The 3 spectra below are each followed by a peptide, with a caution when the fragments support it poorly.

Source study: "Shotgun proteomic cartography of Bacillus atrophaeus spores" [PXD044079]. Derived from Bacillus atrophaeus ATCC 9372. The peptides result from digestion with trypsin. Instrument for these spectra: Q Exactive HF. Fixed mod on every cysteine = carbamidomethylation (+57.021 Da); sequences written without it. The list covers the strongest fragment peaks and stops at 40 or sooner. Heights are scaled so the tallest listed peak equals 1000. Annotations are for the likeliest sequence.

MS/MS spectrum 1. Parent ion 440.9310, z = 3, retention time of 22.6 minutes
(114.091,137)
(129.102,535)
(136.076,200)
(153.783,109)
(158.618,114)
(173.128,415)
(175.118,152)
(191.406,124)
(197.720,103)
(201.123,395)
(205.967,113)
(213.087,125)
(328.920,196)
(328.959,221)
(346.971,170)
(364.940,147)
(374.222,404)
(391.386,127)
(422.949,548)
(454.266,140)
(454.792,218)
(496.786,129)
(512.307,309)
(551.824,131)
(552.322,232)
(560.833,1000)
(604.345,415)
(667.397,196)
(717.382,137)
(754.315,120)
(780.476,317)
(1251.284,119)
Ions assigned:
  667.397 y5
  780.476 y6 +L
  454.792 y7 2+ +K
  512.307 y8 2+ +D
  560.833 y9 2+ +P
  374.222 y9 3+
  604.345 y10 2+ +S
  201.123 b2 +IS
  129.102 y1-H2O
  551.824 y9-H2O 2+
  552.322 y9-NH3 2+
  173.128 a2
  213.087 internal PD
  454.266 internal PDKL
Suggested sequence: ISPDKLNHIRK
Probability correct: 99%

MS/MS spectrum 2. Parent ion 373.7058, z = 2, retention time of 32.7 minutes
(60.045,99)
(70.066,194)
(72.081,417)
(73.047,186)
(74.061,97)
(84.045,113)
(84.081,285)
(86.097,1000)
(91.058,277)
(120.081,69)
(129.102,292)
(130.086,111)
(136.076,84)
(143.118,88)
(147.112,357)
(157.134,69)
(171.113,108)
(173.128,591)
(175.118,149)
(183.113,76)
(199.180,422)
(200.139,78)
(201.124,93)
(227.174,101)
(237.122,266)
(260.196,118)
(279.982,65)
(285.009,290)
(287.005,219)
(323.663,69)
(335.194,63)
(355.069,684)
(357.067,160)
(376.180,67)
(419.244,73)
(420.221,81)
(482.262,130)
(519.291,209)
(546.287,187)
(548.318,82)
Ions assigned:
  147.112 y1 +K
  376.180 y3 +ND
  546.287 y5 +GL
  201.124 b2 +SL
  129.102 y1-H2O
  130.086 y1-NH3
  183.113 b2-H2O
  60.045 a1
  173.128 a2
  84.081 imm. K-NH3
  86.097 imm. L/I
Suggested sequence: SLGLNDK
Probability correct: 65%

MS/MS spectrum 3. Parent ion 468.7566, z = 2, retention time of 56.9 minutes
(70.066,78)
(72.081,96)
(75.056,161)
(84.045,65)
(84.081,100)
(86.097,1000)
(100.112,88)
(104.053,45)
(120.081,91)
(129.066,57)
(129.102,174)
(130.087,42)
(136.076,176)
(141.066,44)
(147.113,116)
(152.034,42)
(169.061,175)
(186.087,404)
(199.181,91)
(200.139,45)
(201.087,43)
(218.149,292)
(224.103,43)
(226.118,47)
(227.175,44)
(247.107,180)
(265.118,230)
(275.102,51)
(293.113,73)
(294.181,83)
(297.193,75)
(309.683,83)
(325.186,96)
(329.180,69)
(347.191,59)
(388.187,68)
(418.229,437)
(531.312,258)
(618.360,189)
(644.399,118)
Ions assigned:
  147.113 y1 +K
  218.149 y2 +A
  347.191 y3 +E
  418.229 y4 +A
  531.312 y5 +I
  644.399 y6 +L
  293.113 b2 +EY
  129.102 y1-H2O
  130.087 y1-NH3
  200.139 y2-H2O
  329.180 y3-H2O
  275.102 b2-H2O
  388.187 b3-H2O
  265.118 a2
  199.181 internal LI-CO
  201.087 internal AE
  227.175 internal LI
  84.045 imm. E-H2O
  84.081 imm. K-NH3
  86.097 imm. L/I
  136.076 imm. Y
Suggested sequence: EYLIAEAK
Probability correct: 99%